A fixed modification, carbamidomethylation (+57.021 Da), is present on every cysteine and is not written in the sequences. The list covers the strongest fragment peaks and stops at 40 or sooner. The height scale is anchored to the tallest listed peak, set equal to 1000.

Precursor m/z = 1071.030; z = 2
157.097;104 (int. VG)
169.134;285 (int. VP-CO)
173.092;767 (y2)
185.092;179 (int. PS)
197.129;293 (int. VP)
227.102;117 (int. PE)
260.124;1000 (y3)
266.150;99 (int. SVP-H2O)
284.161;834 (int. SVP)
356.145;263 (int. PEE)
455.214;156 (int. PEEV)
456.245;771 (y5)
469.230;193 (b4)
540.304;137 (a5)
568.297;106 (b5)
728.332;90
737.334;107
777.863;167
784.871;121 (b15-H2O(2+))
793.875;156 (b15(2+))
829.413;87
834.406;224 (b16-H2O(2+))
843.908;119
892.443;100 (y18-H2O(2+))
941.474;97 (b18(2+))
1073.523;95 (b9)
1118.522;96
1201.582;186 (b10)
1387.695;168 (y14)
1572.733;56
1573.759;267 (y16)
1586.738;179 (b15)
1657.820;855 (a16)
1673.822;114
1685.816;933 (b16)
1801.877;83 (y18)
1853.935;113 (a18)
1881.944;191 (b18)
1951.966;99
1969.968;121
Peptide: LPEEVGEYRQPSGGSVPVSPG (prob. 0.99)
Modified residues: none | Chemical formula: C93H145N25O33 | Calculated monoisotopic mass: 2140.0437 Da | Cleavages seen: 10 of 20 | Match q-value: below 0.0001 | Measured neutral mass: 2140.045 Da

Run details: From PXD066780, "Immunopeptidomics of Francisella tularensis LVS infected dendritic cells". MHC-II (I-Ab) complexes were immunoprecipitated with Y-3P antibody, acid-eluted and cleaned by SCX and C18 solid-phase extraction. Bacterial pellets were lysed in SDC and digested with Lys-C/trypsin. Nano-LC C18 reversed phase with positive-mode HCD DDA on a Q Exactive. These are peptides measured without any protease digest. Instrument: Q Exactive.